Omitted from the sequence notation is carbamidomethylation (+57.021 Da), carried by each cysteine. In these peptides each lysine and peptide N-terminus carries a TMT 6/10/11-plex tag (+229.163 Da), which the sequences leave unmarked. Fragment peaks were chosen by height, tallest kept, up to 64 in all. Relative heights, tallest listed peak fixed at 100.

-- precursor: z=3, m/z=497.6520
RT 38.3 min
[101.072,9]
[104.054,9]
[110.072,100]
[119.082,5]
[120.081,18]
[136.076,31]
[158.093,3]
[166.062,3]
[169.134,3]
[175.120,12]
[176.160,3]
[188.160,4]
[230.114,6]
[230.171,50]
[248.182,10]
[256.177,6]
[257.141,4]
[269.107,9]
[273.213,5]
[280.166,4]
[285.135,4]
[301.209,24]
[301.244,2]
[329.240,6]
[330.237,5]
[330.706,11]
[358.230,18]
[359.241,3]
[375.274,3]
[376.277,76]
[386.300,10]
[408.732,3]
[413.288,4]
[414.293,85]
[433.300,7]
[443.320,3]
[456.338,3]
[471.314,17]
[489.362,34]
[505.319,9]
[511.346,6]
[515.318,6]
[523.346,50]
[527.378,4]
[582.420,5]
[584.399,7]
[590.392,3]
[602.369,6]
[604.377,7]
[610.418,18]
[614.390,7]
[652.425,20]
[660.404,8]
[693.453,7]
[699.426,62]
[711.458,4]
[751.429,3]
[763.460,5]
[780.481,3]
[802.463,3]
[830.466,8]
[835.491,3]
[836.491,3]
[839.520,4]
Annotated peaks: 376.277 = y_1, 489.362 = y_2, 652.425 = y_3, 780.481 = y_4, 301.209 = b_1, 414.293 = b_2, 511.346 = b_3, 610.418 = b_4, 711.458 = b_5, 839.520 = b_6, 763.460 = y_4-NH3, 693.453 = b_5-H2O, 273.213 = a_1, 386.300 = a_2, 582.420 = a_4, 101.072 = imm Q, 136.076 = imm Y, 230.171 = whole tag
Rank 1: AIPVTQYLK
Assignment confidence: confident, 99%
Competing matches: n/a
Modifications: only the fixed ones | Molecular formula: C65[13C]8H121N13[15N]2O17 | Share of listed intensity explained: 46% | Cleavages seen: 8 of 8 | Protein's organism: Homo sapiens | Order not fixed by the main ion series: none

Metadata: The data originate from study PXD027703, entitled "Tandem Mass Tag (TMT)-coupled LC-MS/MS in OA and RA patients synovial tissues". The sample was obtained from Homo sapiens. Recorded for this sample: run type: fraction series; material: synovial tissue; mixed groups: rheumatoid arthritis pools and osteoarthritis pools; extract: high pH reversed-phase peptide fraction. Digestion was done with trypsin. The measurements used Q Exactive as the mass spectrometer and HCD for fragmentation.